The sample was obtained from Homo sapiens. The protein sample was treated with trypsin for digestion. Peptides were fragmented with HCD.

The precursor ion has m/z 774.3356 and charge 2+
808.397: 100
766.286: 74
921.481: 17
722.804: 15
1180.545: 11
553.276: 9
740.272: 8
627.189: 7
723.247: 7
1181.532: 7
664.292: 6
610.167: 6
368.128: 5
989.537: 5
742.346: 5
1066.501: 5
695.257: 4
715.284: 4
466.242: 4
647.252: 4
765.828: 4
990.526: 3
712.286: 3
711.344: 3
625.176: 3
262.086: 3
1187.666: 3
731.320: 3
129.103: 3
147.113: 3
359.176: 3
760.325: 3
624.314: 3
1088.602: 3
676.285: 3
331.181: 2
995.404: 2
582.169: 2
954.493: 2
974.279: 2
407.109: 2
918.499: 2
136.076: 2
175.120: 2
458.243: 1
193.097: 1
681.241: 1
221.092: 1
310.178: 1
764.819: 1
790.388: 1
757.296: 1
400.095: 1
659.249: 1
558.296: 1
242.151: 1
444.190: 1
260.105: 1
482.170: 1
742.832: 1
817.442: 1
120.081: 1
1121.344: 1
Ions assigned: 175.120 -> y1 | 466.242 -> y4 | 553.276 -> y5 | 624.314 -> y6 | 711.344 -> y7 | 808.397 -> y8 | 921.481 -> y9 | 664.292 -> y12++ | 221.092 -> b2 | 627.189 -> b5 | 740.272 -> b6 | 995.404 -> b9 | 790.388 -> y8-H2O | 610.167 -> b5-NH3 | 723.247 -> b6-NH3 | 193.097 -> a2 | 712.286 -> a6 | 765.828 -> precursor-NH3++ | 407.109 -> internal MN(+0.98)C(+57.02) | 120.081 -> immonium F | 136.076 -> immonium Y
Assignment: GYMN(+0.98)C(+57.02)LPSASGSFR, 0.99
Chemical formula: C65H98N18O22S2 | Calculated monoisotopic mass: 1546.6544 Da | Intensity explained: 48% | Source protein: E-selectin (SELE, P16581) | Protein positions: 376-389 | Observed mass: 1546.657 Da | Stretches of unproven order: G1-Y2, M3-C5, G11-F13